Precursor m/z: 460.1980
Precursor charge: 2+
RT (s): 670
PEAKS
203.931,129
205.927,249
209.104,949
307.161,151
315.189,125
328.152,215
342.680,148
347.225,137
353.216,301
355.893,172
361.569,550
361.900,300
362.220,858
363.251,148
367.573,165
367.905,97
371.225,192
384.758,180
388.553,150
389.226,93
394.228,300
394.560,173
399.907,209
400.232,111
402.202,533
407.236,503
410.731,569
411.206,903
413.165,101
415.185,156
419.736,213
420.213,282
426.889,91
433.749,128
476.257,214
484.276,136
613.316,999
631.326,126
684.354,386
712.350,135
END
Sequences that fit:
1. HAHS(ph)PER(+6) - firm, 99%
Mods: phosphorylation on S4 and a heavy SILAC label on R7 | Elemental formula: C28[13C]6H53N14O14P | Calculated mass: 918.3805 Da | Bonds covered: 2 of 6 | Protein match: VWFA and cache domain-containing protein 1 (CACHD1, Q5VU97) | Location: 1175-1181 | Species: Homo sapiens | Measured neutral mass: 918.381 Da
Interpreted peaks:
* 209.10 = b2
* 307.16 = y5-H3PO4++
* 328.15 = b3-H2O
* 342.68 = y6-H3PO4++
* 389.23 = y3-H2O
* 407.24 = y3
* 411.21 = p-H3PO4++
* 415.19 = b4-H3PO4
* 476.26 = y4-H3PO4
* 613.32 = y5-H3PO4
* 684.35 = y6-H3PO4

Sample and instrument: Material from Homo sapiens was analysed. Sample conditions: strain: Jurkat (CD22BBz CAR clone) co-incubated with NALM6; material: cells; time: 15 min co-incubation; extract: phosphopeptides (TiO2 and Fe-NTA enrichment); fraction: high pH fraction 11. Proteolysis was carried out with trypsin. Acquisition: HCD on Q Exactive HF-X.